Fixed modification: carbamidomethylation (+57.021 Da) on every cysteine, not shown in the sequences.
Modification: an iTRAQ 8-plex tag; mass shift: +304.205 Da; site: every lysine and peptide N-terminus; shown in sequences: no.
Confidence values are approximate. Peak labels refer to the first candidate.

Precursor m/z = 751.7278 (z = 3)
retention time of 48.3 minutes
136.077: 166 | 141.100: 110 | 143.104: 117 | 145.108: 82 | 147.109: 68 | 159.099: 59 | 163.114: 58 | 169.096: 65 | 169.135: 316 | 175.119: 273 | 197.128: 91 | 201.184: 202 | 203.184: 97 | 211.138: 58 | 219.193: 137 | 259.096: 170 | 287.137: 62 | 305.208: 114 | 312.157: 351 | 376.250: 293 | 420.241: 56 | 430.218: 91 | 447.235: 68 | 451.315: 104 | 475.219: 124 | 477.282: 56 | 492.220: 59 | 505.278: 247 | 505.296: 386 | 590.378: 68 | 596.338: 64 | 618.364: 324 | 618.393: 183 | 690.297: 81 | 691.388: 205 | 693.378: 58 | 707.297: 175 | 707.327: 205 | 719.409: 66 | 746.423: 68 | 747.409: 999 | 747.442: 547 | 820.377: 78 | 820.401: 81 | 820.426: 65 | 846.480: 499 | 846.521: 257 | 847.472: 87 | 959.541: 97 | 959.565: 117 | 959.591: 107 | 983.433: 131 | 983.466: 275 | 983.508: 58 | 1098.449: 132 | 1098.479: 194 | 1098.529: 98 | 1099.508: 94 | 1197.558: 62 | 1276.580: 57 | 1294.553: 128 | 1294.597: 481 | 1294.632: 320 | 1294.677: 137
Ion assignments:
136.077 imm. Y
169.135 int. PV-CO
175.119 y1
197.128 int. PV
287.137 int. NTA
312.157 int. PVD
376.250 b1
475.219 int. PVDY
492.220 y4
505.296 b2
590.378 a3
690.297 y6-NH3
707.327 y6
747.409 b4
820.401 y7
846.480 b5
959.565 b6
983.466 y8
1098.479 y9
1197.558 y10
1276.580 y11-H2O
1294.597 y11
ID: AEIEVIPVDYINTAMDR
How sure: 0.99
Modifications: only the fixed ones; Elemental formula: C92[13C]7H161N24[15N]O32S; Error: -2.2 ppm; Share of listed intensity explained: 49%; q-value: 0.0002; From protein: mannitol dehydrogenase (Ahy_Scaffold1g107482, A0A444WW01)

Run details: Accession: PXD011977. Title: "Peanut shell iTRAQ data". Source species: Arachis hypogaea. Sample conditions: run type: fraction series; material: shell; extract: high-pH reversed-phase peptide fraction; itraq channels: mixed treatment conditions. The digest was prepared with trypsin. Spectra were acquired on TripleTOF 5600.